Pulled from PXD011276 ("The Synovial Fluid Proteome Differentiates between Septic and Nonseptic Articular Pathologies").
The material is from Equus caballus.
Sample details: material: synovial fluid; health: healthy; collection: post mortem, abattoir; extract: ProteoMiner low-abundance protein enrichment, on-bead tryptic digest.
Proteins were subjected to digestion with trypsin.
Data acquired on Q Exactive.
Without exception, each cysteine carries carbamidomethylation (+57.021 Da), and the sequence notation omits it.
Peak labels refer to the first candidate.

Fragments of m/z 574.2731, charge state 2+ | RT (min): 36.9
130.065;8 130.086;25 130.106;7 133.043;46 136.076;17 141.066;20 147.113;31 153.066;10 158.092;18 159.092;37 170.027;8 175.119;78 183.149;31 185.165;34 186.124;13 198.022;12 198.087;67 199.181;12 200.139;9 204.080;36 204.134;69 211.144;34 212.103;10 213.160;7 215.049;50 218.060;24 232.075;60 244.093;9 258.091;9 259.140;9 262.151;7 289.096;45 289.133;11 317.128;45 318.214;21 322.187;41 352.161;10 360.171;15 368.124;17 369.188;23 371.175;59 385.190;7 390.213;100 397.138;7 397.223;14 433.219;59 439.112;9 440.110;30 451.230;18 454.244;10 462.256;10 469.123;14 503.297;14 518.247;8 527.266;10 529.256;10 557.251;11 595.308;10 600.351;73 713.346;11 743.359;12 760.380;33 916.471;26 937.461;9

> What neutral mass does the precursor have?
M = (m/z − 1.00728) × 2 = 1146.532 Da.

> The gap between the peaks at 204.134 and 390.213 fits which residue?
A difference of 186.079 is observed; it matches tryptophan (W), residue mass 186.079.

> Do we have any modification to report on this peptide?
No reportable modification.

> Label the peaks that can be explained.
147.113 = y1; 204.134 = y2; 390.213 = y3; 503.297 = y4; 600.351 = y5; 760.380 = y6; 916.471 = y8; 232.075 = b2; 289.096 = b3; 130.086 = y1-NH3; 186.124 = y2-H2O; 743.359 = y6-NH3; 204.080 = a2; 317.128 = internal CGV; 371.175 = internal CPL; 397.223 = internal PLW; 454.244 = internal PLWG; 557.251 = internal CPLW; 133.043 = Imm-C(cam); 159.092 = Imm-W

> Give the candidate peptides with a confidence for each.
ACGVCPLWGK
Assignment confidence: very strong

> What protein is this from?
Complement component C7 (C7, A0A9L0TLN0), residues 985 to 994.

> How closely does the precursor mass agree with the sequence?
A theoretical m/z of 574.2730 puts the error at +0.2 ppm.

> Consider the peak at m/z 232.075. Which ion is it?
At m/z 232.075: b2, corresponding to the first 2 residues (AC), charge 1+.

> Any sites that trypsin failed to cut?
Zero.